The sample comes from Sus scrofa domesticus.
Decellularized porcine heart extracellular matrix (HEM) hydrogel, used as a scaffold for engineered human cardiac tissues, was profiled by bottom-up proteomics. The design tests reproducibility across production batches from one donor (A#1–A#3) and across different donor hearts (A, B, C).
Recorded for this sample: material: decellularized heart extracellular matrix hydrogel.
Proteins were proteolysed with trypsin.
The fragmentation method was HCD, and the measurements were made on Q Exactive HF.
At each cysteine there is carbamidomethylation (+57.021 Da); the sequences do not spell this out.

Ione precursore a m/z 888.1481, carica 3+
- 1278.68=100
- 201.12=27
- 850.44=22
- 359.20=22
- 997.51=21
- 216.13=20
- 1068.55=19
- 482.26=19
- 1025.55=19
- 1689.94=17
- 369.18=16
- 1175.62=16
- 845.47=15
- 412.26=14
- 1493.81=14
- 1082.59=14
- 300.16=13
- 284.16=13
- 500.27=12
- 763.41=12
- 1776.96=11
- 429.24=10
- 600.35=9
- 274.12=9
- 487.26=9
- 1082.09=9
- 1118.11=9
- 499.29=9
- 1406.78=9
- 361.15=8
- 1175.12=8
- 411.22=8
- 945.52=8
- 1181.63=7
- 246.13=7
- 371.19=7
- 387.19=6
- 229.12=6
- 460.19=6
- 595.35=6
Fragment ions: 359.20 y3+, 487.26 y4+, 600.35 y5+, 763.41 y6+, 850.44 y7+, 997.51 y8+, 1068.55 y9+, 1181.63 y10+, 1278.68 y11+, 1406.78 y12+, 1493.81 y13+, 1689.94 y15+, 845.47 y15++, 1776.96 y16+, 1025.55 y18++, 1082.09 y19++, 1175.12 y21++, 201.12 b2+, 429.24 b4+, 500.27 b5+, 411.22 b4-H2O+, 482.26 b5-H2O+, 595.35 b6-H2O+, 216.13 internal SK, 229.12 internal LD, 246.13 internal LC-CO, 274.12 internal LC, 284.16 internal SPV, 300.16 internal LDA, 361.15 internal CIS, 371.19 internal SPVS, 412.26 internal PVSK, 460.19 internal DALC, 1082.59 y19++ 13C, 1175.62 y21++ 13C
Possible sequences:
- SLLDALCISPVSKPLAFSYLQPSR 99%
Modified residues: only the fixed ones
Source protein: PDZ and LIM domain 5 (PDLIM5, A0A8D1KNL1)
Position in protein: 303-326
Neutral mass: 2661.422 Da